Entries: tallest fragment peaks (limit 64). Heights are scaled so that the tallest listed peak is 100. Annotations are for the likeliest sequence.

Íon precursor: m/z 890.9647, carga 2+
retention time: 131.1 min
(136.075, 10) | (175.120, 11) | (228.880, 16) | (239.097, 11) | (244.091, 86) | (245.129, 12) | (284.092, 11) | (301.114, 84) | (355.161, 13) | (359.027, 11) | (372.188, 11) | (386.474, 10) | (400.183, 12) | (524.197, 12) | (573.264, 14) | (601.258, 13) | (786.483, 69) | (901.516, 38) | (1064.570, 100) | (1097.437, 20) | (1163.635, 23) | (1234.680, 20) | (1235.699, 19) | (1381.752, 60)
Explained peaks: y(1) 175.120, y(8) 786.483, y(9) 901.516, y(10) 1064.570, y(11) 1163.635, y(12) 1234.680, y(13) 1381.752, b(2) 244.091, b(3) 301.114, b(4) 400.183, b(3)-NH3 284.092, b(6)-NH3 601.258, a(4) 372.188, Imm-Y 136.075
Top hit: NEGVFAVYN(+0.98)GLSAGLLR - firm
Mods: deamidation on N9; Formula: C80H125N21O25; Mass error: -0.4 ppm; Share of listed intensity explained: 80%; Backbone bonds with an ion: 9 of 16; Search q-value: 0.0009; Protein match: Mitochondrial 2-oxoglutarate/malate carrier protein (misc-1, P90992); Observed mass: 1779.915 Da; Order not fixed by the main ion series: N1-E2, G10-L16

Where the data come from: The specimen is from Caenorhabditis elegans. The study asks how C. elegans encodes a learned salt concentration, and seeks neuronal targets of the kinase PKC-1. Neuron-specific proteins were biotinylated by pan-neuronal TurboID and enriched with streptavidin. Total and phosphopeptide profiles were then compared between pkc-1 loss-of-function mutants and worms expressing gain-of-function pkc-1 pan-neuronally, in triplicate. Conditions of this sample: material: whole animals, neuronal proteins labelled by TurboID; genotype: pan-neuronal pkc-1(A160E) gain of function; pan-neuronal TurboID; time: young adult; extract: streptavidin-enriched proteins, total peptides. Digestion of the proteins employed trypsin. Recorded with HCD fragmentation (instrument: Q Exactive HF).